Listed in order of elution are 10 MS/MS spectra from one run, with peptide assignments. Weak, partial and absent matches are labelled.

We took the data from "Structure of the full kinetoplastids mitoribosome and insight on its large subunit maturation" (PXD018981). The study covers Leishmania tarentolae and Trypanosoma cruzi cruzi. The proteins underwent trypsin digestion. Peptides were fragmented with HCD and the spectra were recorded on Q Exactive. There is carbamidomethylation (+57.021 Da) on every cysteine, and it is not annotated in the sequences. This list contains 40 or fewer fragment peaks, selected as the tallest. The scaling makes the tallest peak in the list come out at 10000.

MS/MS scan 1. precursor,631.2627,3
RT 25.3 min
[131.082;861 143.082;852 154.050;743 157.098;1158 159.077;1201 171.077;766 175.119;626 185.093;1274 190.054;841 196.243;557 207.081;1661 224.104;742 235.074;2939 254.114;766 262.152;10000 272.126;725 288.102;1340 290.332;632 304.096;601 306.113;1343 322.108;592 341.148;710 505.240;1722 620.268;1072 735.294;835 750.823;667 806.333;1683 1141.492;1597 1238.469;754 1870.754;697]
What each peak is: 131.08 is a2 | 157.10 is int(SP-28) | 159.08 is b2 | 175.12 is y1 | 185.09 is int(SP) | 207.08 is int(SM[Oxidation]-28) | 235.07 is int(SM[Oxidation]) | 254.11 is int(SPS-18) | 262.15 is y2 | 272.13 is int(SPS) | 288.10 is b3-18 | 304.10 is int(SM[Oxidation]S-18) | 306.11 is b3 | 322.11 is int(SM[Oxidation]S) | 505.24 is y5 | 620.27 is y6 | 735.29 is y7 | 806.33 is y8 | 1141.49 is y11
Ranking:
* ASM[Oxidation]SPSSSPTHADDAGDSR, almost certain
Elemental formula: C72H114N24O34S | Monoisotopic mass: 1890.7650 Da | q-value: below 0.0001

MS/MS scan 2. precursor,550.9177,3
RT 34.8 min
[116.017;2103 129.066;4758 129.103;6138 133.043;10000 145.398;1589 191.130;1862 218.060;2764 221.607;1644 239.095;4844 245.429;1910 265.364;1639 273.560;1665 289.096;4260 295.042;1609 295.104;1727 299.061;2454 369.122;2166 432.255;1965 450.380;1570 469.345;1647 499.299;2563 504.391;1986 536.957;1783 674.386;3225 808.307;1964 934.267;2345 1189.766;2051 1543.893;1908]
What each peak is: 129.07 is b2 | 129.10 is y1-18 | 133.04 is C(cam) immonium | 289.10 is b3 | 432.26 is y3 | 674.39 is y5
Ranking:
* AGCQQDSTELEREK, highly likely
Elemental formula: C64H107N21O28S | Monoisotopic mass: 1649.7315 Da | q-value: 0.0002

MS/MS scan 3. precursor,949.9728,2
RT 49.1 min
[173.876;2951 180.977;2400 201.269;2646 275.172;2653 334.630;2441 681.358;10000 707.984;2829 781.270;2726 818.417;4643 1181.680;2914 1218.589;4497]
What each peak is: 275.17 is y2 | 681.36 is y6 | 818.42 is b6 | 1218.59 is b9
Ranking:
* LQQRYEREDTASFQK, about even

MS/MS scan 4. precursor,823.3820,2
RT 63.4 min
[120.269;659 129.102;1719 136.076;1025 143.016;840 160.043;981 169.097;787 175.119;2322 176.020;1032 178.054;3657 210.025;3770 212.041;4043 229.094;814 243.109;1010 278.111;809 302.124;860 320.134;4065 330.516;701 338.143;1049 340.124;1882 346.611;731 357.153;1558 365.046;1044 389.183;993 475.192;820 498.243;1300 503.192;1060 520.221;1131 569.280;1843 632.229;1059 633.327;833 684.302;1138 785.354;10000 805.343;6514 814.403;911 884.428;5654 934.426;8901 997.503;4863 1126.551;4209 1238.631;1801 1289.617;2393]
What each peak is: 136.08 is Y immonium | 175.12 is y1 | 229.09 is int(NN) | 243.11 is b3 | 340.12 is b4-17 | 357.15 is b4 | 498.24 is y4 | 503.19 is b5-17 | 520.22 is b5 | 569.28 is y5 | 632.23 is b6-17 | 785.35 is y7 | 884.43 is y8 | 997.50 is y9 | 1126.55 is y10 | 1289.62 is y11
Ranking:
* AGNNYELVSEAGHER, almost certain
Elemental formula: C68H104N22O26 | Monoisotopic mass: 1644.7492 Da | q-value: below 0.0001

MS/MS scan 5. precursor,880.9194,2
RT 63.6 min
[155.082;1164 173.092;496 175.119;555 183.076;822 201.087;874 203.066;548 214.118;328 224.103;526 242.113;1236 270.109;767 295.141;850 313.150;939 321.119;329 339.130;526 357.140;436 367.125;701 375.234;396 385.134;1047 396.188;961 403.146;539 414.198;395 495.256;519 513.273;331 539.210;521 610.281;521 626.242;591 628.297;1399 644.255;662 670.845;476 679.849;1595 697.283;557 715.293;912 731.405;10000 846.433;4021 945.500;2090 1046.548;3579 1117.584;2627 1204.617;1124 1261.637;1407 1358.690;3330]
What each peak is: 155.08 is int(PG) | 173.09 is a2 | 175.12 is y1 | 183.08 is b2-18 | 201.09 is b2 | 203.07 is int(SD) | 224.10 is int(PGS-18) | 242.11 is int(PGS) | 270.11 is b3-18 | 313.15 is int(PGSA) | 357.14 is int(SDPG) | 375.23 is y3 | 385.13 is b4-18 | 403.15 is b4 | 414.20 is int(PGSAT) | 539.21 is b6-18 | 626.24 is b7-18 | 644.26 is b7 | 670.85 is y14-18^2 | 679.85 is y14^2 | 697.28 is b8-18 | 715.29 is b8 | 731.41 is y7 | 846.43 is y8 | 945.50 is y9 | 1046.55 is y10 | 1117.58 is y11 | 1204.62 is y12 | 1261.64 is y13 | 1358.69 is y14
Ranking:
* EASDPGSATVDPSTATVR, almost certain
Elemental formula: C71H117N21O31 | Monoisotopic mass: 1759.8224 Da | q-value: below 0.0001

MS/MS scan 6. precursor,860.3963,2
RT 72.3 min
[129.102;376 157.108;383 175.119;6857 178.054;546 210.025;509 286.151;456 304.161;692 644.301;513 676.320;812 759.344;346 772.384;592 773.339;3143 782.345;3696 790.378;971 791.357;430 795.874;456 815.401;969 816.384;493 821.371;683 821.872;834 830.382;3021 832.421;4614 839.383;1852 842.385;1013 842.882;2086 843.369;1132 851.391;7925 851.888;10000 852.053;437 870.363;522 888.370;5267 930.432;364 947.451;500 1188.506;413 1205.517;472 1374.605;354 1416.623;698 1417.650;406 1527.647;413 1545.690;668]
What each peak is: 157.11 is y1-18 | 175.12 is y1 | 286.15 is y2-18 | 304.16 is y2 | 644.30 is b5 | 773.34 is b6 | 795.87 is y11^2 | 815.40 is y5-17 | 832.42 is y5 | 851.39 is prec-18^2 | 851.89 is prec-17^2 | 870.36 is b7-18 | 888.37 is b7 | 930.43 is y6-17 | 947.45 is y6 | 1188.51 is y8-17 | 1416.62 is b10 | 1527.65 is b11-18
Ranking:
* ETQREEDWWRER, almost certain
Elemental formula: C73H106N24O25 | Monoisotopic mass: 1718.7761 Da | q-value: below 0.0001

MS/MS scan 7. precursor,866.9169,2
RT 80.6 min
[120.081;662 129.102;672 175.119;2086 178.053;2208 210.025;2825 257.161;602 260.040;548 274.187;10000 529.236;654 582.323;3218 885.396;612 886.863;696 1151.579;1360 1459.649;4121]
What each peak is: 175.12 is y1 | 257.16 is y2-17 | 274.19 is y2 | 529.24 is b4 | 1459.65 is b12
Ranking:
* RNEEELNIQMSDVR, highly likely
Elemental formula: C69H117N23O27S | Monoisotopic mass: 1731.8210 Da | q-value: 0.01

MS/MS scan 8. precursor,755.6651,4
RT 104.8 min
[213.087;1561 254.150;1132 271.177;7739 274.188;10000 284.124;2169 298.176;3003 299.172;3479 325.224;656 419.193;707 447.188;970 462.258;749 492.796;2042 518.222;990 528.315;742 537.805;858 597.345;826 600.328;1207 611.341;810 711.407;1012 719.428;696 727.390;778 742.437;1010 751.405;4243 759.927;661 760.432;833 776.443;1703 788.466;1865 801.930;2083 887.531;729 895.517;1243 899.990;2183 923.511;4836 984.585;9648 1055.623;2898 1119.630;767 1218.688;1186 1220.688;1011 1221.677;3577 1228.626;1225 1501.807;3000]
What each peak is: 213.09 is int(PD) | 254.15 is int(GVP) | 271.18 is a4 | 274.19 is y2 | 284.12 is int(PDA) | 298.18 is int(PVT) | 299.17 is b4 | 325.22 is int(PVK) | 447.19 is int(PDAY) | 492.80 is y9^2 | 518.22 is int(PDAYA) | 528.32 is y10^2 | 537.81 is b12^2 | 600.33 is y17^3 | 611.34 is b13^2 | 742.44 is b8-18 | 751.41 is y14^2 | 759.93 is b16^2 | 760.43 is b16^2+i | 788.47 is y7 | 801.93 is y15^2 | 887.53 is y8 | 899.99 is y17^2 | 984.59 is y9 | 1055.62 is y10 | 1218.69 is y11 | 1221.68 is b13 | 1501.81 is y14
Ranking:
* AAGVPVKHVSAGFPVTPDAYAPVGTKLDVR, highly likely
Elemental formula: C138H219N37O39 | Monoisotopic mass: 3018.6291 Da | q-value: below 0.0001

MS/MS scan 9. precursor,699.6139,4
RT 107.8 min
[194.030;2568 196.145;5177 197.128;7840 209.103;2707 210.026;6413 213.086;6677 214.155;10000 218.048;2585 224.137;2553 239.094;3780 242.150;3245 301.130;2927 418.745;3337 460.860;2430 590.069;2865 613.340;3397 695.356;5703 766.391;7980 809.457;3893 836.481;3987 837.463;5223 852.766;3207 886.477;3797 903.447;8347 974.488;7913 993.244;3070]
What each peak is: 209.10 is int(AH) | 213.09 is int(PD) | 214.16 is a2 | 224.14 is b2-18 | 242.15 is b2 | 301.13 is int(YH) | 418.75 is b7-18^2 | 695.36 is y5 | 766.39 is y6 | 836.48 is b7-18 | 837.46 is b7-17 | 903.45 is y7 | 974.49 is y8
Ranking:
* QLALKYHPDVAEEAQKAHAEMLFR, about even

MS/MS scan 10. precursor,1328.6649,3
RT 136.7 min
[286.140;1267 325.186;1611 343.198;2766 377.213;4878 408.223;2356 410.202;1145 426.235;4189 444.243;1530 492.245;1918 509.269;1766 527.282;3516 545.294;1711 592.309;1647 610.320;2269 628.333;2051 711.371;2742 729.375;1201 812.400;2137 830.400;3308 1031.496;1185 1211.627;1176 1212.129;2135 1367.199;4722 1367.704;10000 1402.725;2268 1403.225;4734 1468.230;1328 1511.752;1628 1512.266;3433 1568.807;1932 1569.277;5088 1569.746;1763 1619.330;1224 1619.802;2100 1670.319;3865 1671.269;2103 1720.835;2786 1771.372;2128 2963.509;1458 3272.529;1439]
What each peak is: 325.19 is b4-18 | 343.20 is b4 | 377.21 is y3 | 426.24 is b5-18 | 444.24 is b5 | 492.25 is y4 | 527.28 is b6-18 | 545.29 is b6 | 628.33 is b7-18 | 729.38 is b8-18 | 1031.50 is b11-18 | 1211.63 is y22^2 | 1212.13 is y22^2+i | 1367.20 is y25^2 | 1367.70 is y25^2+i | 1402.73 is y26^2 | 1403.23 is y26^2+i | 1468.23 is y27^2 | 1511.75 is y28^2 | 1512.27 is y28^2+i | 1568.81 is y29^2 | 1619.33 is y30^2 | 1720.84 is b18 | 2963.51 is b29
Ranking:
* AAVTTTTTTNSMAPVDSASFLATVLEPERTVSLEDTTR, highly likely
Elemental formula: C168H279N45O64S | Monoisotopic mass: 3982.9681 Da | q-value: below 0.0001